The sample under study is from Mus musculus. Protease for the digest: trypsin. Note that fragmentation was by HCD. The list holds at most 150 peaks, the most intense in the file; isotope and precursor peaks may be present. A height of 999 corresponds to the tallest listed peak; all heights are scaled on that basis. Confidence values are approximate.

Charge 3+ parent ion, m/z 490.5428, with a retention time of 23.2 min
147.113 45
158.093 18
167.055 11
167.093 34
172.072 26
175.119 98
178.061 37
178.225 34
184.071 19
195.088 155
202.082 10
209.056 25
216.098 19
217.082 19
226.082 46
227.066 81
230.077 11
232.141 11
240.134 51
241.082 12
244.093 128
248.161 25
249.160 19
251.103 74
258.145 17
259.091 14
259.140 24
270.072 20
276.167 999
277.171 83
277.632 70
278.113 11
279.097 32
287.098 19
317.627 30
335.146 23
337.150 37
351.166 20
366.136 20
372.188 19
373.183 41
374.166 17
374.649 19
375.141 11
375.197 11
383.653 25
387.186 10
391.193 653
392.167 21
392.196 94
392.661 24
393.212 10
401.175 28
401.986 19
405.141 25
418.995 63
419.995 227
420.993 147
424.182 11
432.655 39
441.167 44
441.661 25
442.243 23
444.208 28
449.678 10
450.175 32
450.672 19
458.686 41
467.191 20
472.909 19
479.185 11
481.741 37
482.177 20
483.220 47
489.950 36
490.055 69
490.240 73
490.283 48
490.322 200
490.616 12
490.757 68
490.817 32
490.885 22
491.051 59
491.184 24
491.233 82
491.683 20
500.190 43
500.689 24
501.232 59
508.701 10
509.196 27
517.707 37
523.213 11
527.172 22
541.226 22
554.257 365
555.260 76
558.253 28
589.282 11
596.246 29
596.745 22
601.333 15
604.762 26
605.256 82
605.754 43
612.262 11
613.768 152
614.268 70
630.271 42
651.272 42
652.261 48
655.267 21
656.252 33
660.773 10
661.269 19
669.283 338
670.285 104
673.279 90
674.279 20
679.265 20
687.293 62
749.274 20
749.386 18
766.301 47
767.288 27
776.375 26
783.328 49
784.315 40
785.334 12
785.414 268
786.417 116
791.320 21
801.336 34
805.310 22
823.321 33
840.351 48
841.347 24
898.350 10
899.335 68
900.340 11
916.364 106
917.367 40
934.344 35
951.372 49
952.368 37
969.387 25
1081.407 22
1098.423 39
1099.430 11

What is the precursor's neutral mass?
1468.607 Da, obtained as 3 × (m/z − 1.00728).

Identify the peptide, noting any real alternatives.
DQKEEGNDYDTR [0.99]

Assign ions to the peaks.
m/z 158.093: y1-NH3
m/z 172.072: internal GN
m/z 175.119: y1
m/z 202.082: internal ND-CO
m/z 216.098: a2
m/z 217.082: internal DT
m/z 226.082: b2-H2O
m/z 227.066: b2-NH3
m/z 230.077: internal ND
m/z 240.134: internal KE-H2O
m/z 241.082: internal EE-H2O
m/z 244.093: b2
m/z 251.103: internal DY-CO
m/z 258.145: internal KE
m/z 259.091: internal EE
m/z 259.140: y2-NH3
m/z 276.167: y2
m/z 277.171: y2 iso1
m/z 277.632: y4^2+
m/z 279.097: internal DY
m/z 287.098: internal GND
m/z 335.146: y5^2+
m/z 372.188: b3
m/z 373.183: y3-H2O
m/z 374.166: y3-NH3
m/z 383.653: y6-NH3^2+
m/z 387.186: internal KEE
m/z 391.193: y3
m/z 392.167: y6^2+
m/z 392.196: y3 iso1
m/z 392.661: b7-NH3^2+
m/z 401.175: b7^2+
m/z 444.208: internal KEEG
m/z 449.678: b8-H2O^2+
m/z 450.175: b8-NH3^2+
m/z 458.686: b8^2+
m/z 483.220: b4-H2O
m/z 501.232: b4
m/z 554.257: y4
m/z 555.260: y4 iso1
m/z 604.762: y10-H2O^2+
m/z 605.256: y10-NH3^2+
m/z 605.754: y10-NH3^2+ iso1
m/z 612.262: b5-H2O
m/z 613.768: y10^2+
m/z 614.268: y10^2+ iso1
m/z 630.271: b5
m/z 651.272: y5-H2O
m/z 652.261: y5-NH3
m/z 669.283: y5
m/z 670.285: y5 iso1
m/z 687.293: b6
m/z 766.301: y6-NH3
m/z 783.328: y6
m/z 784.315: b7-NH3
m/z 801.336: b7
m/z 823.321: y7-NH3
m/z 840.351: y7
m/z 841.347: y7 iso1
m/z 898.350: b8-H2O
m/z 899.335: b8-NH3
m/z 900.340: b8-NH3 iso1
m/z 916.364: b8
m/z 917.367: b8 iso1
m/z 951.372: y8-H2O
m/z 952.368: y8-H2O iso1
m/z 969.387: y8
m/z 1081.407: y9-NH3
m/z 1098.423: y9
m/z 1099.430: y9 iso1

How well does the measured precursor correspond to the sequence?
Calculated m/z: 490.5428; error: 0.0 ppm.

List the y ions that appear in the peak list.
y1, y2, y3, y4, y5, y6, y7, y8, y9 and y10.

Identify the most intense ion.
For m/z 276.167, the assignment is y2: the last 2 residues (TR), charge 1+.